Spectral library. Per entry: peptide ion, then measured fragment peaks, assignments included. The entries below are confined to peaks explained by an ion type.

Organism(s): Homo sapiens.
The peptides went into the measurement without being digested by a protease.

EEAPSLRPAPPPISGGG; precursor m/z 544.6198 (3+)
115.051;195 <y2-H2O>
133.061;350 <y2>
141.102;43 <int(AP-CO)>
145.061;217 <int(SG)>
169.097;45 <int(AP)>
190.082;142 <y3>
195.113;56 <int(PP)>
201.087;64 <int(EA)>
201.123;37 <int(SL)>
231.097;68 <a2>
241.082;125 <b2-H2O>
259.092;76 <b2>
277.115;157 <y4>
312.119;56 <b3-H2O>
325.197;52 <int(RPA)>
405.249;50 <int(PPPI)>
454.277;45 <int(PSLR)>
621.830;55 <b12++>
622.367;270 <int(PSLRPA)>
765.392;69 <b7-H2O>
862.445;91 <b8-H2O>
923.498;38 <a9>
933.480;851 <b9-H2O>
951.494;1000 <b9>
1030.529;188 <b10-H2O>
1048.542;613 <b10>
1145.593;462 <b11>
P(correct): 0.99